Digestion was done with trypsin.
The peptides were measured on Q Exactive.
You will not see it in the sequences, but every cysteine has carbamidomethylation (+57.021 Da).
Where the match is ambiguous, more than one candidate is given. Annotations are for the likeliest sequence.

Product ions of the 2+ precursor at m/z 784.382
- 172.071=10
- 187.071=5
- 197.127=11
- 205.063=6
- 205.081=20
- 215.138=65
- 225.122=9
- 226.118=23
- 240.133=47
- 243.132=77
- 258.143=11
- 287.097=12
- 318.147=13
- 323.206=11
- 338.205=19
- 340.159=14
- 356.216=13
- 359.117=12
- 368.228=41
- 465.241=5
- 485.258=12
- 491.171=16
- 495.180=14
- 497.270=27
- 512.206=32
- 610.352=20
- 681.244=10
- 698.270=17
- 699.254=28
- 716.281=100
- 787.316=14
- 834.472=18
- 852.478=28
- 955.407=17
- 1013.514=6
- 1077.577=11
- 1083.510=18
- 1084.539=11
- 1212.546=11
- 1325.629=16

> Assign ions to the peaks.
205.081 -> y2 +GE, 491.171 -> y5 +NGD, 716.281 -> y7 +PQ, 787.316 -> y8 +A, 955.407 -> y10 +PA, 1083.510 -> y11 +K, 1212.546 -> y12 +E, 1325.629 -> y13 +L, 243.132 -> b2 +EL, 356.216 -> b3 +L, 485.258 -> b4 +E, 852.478 -> b8, 187.071 -> y2-H2O, 359.117 -> y4-H2O, 698.270 -> y7-H2O, 699.254 -> y7-NH3, 225.122 -> b2-H2O, 338.205 -> b3-H2O, 834.472 -> b8-H2O, 215.138 -> a2, 172.071 -> int NG, 226.118 -> int PQ, 240.133 -> int PAA, 258.143 -> int EK, 287.097 -> int NGD, 340.159 -> int PQN, 368.228 -> int KPAA, 465.241 -> int PAAPQ, 512.206 -> int PQNGD

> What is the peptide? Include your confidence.
1. ELLEKPAAPQNGDGE, probability 99%

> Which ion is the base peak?
m/z: 716.281 | Ion: y7 | Description: the last 7 residues (PQNGDGE), charge 1+

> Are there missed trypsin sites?
Count: 0.

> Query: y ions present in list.
y2, y5, y7, y8, y10, y11, y12 and y13.